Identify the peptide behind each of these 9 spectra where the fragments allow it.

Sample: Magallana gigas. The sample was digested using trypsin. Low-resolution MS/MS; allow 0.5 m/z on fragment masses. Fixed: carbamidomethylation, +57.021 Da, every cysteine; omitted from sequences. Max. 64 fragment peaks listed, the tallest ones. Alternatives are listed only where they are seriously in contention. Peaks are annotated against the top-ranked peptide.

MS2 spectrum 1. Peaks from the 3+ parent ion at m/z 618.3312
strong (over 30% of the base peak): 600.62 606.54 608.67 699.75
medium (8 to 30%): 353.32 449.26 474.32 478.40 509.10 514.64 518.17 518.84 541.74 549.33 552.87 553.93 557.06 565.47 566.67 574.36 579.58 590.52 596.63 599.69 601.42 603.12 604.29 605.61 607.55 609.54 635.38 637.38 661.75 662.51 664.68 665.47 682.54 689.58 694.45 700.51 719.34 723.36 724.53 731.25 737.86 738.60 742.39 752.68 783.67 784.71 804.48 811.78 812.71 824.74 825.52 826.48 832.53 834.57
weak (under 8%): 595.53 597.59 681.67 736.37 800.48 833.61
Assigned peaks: none
Leading candidate: no peptide assigned
Neutral mass: 1851.972 Da

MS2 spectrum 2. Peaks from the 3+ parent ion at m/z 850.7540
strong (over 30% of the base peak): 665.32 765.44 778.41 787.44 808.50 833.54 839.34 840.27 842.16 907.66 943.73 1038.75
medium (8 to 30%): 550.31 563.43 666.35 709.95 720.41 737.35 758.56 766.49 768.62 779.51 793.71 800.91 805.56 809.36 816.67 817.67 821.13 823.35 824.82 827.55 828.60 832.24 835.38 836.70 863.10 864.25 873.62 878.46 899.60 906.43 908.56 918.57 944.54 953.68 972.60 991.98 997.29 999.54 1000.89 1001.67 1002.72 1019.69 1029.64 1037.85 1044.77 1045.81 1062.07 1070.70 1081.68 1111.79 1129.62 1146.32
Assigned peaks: {"550.31": "y5", "665.32": "y6 +D", "778.41": "y7 +L", "906.43": "y8 +Q", "1019.69": "y9 +L", "873.62": "y15^2", "1111.79": "y19^2", "805.56": "b7", "918.57": "b8 +L", "709.95": "b12^2", "943.73": "b16^2", "1044.77": "b18^2 +DS", "787.44": "b7-18", "666.35": "y6 13C", "779.51": "y7 13C"}
Leading candidate: LSQLTDFLQEQDLLQLDSSNSR
Certainty: highly likely, 85%
Bonds covered: 10 of 21 | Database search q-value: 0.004 | Neutral mass: 2549.240 Da

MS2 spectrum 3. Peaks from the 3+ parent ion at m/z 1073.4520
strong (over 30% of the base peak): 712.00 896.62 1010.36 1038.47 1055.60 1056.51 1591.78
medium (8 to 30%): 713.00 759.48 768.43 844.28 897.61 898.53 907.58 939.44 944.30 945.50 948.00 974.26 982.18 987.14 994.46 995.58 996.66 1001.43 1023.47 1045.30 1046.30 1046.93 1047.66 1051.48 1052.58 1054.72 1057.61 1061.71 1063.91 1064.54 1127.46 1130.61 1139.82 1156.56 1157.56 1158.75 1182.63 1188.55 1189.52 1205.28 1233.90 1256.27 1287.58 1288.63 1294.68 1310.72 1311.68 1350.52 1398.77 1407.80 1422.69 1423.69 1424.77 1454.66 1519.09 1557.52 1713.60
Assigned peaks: none
Leading candidate: unassigned
Neutral mass: 3217.334 Da

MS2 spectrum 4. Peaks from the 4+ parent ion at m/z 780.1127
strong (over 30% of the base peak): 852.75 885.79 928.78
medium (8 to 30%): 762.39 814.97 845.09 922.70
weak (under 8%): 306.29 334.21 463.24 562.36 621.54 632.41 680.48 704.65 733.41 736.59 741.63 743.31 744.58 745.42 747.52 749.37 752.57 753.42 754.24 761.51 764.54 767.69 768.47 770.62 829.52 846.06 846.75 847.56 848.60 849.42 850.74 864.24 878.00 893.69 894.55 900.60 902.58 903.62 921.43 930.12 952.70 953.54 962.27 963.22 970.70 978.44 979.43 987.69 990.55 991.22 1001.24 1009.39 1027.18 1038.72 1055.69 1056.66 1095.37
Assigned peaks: none
Leading candidate: no confident match
Neutral mass: 3116.422 Da

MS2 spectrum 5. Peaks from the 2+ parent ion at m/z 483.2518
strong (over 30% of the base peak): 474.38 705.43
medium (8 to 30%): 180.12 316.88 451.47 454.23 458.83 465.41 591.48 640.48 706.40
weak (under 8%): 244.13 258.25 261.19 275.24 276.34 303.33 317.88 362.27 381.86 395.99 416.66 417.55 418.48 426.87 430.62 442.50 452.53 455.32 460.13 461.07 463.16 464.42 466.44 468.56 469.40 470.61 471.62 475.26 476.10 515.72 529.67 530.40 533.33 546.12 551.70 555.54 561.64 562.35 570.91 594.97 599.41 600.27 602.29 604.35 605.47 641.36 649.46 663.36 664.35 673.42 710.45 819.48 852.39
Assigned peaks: none
Leading candidate: not identified
Neutral mass: 964.489 Da

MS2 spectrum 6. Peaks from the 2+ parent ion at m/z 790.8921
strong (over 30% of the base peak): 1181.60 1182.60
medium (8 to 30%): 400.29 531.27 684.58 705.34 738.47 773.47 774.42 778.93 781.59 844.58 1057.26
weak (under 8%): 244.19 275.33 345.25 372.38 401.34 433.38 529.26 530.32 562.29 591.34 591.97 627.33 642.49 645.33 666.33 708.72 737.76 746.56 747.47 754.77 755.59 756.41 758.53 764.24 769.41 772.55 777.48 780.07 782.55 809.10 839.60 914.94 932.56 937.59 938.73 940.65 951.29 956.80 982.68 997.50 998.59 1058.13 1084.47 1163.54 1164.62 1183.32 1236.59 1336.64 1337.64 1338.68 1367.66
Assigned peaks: none
Leading candidate: no reliable match
Neutral mass: 1579.770 Da

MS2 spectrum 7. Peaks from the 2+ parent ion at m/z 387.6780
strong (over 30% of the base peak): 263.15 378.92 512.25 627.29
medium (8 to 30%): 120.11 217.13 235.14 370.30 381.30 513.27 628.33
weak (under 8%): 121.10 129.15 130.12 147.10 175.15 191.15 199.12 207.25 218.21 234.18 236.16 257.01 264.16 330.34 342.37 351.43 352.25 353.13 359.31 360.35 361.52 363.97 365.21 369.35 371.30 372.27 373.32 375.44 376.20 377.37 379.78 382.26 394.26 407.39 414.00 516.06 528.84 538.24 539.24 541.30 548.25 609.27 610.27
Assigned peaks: none
Leading candidate: unknown
Neutral mass: 773.341 Da

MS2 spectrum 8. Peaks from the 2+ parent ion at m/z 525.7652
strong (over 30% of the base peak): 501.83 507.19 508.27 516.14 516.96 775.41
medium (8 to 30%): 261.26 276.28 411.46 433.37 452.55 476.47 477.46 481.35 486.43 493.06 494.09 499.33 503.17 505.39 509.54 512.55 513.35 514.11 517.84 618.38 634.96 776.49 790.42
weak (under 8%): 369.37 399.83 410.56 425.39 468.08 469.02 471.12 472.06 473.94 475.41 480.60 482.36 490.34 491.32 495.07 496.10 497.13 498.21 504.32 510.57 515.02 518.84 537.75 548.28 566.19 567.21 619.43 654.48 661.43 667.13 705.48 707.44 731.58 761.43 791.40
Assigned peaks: {"261.26": "y2 +NK", "433.37": "y4 +GD", "548.28": "y5 +D", "661.43": "y6 +L", "775.41": "y7 +N", "276.28": "b2 +FK", "618.38": "b5 +NLD", "790.42": "b7 +GD", "516.96": "p-18^2", "776.49": "y7 13C", "791.40": "b7 13C"}
Leading candidate: FKNLDGDNK
Certainty: more likely than not, 80%
Neutral mass: 1049.516 Da

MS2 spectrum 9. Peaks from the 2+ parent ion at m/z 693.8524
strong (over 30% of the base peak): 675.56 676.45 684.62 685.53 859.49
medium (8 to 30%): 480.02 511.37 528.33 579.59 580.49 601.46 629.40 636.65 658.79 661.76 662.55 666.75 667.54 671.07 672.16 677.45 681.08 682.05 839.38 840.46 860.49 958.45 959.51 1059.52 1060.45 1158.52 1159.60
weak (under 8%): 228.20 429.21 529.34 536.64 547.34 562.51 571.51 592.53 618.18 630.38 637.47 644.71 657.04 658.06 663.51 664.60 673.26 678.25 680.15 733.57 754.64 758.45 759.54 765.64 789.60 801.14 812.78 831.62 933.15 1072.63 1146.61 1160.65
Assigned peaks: {"859.49": "y8", "958.45": "y9 +V", "480.02": "y9^2", "1072.63": "y10 +N", "1159.60": "y11 +S", "580.49": "y11^2", "228.20": "b2 +NI", "429.21": "b4 +SN", "528.33": "b5 +V", "511.37": "b5-17", "684.62": "p-18^2", "529.34": "b5 13C", "860.49": "y8 13C", "959.51": "y9 13C", "1160.65": "y11 13C"}
Leading candidate: NISNVPQDLSGSR
Certainty: more likely than not, 80%
Neutral mass: 1385.690 Da